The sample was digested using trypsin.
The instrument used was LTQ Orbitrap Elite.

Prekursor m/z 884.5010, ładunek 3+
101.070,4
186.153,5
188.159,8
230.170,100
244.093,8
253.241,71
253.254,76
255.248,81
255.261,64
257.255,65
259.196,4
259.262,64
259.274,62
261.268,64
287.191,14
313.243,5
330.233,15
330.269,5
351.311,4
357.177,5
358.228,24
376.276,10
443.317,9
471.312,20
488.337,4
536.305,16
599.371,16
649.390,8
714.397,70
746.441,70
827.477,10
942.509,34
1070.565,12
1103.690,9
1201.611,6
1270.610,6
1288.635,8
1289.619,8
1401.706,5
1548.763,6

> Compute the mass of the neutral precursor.
Computed: 2650.481 Da. Method: (m/z − 1.00728) × 3.

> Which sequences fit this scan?
[TMT6plex]-GALQDIDQMSLFK[TMT6plex]PLC[Carbamidomethyl]K[TMT6plex]
Estimated probability: 99%
Not ruled out: nothing close

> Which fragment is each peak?
101.070 -> immonium Q, 230.170 -> intact tag, 259.196 -> a1, 287.191 -> b1, 330.233 -> a2, 357.177 -> int(LQD), 358.228 -> b2, 376.276 -> y1, 443.317 -> a3, 471.312 -> b3, 536.305 -> y2, 599.371 -> b4, 649.390 -> y3, 714.397 -> b5, 746.441 -> y4, 827.477 -> b6, 942.509 -> b7, 1070.565 -> b8, 1103.690 -> y5, 1201.611 -> b9, 1288.635 -> b10, 1401.706 -> b11

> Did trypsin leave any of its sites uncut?
No, none.

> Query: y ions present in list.
y1, y2, y3, y4 and y5.

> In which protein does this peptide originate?
2-hydroxyacyl-CoA lyase 2 (MGAL_10B059971, A0A8B6GU83), residues 21 to 37.

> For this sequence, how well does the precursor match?
Error in ppm: +0.6 (calculated m/z 884.5004).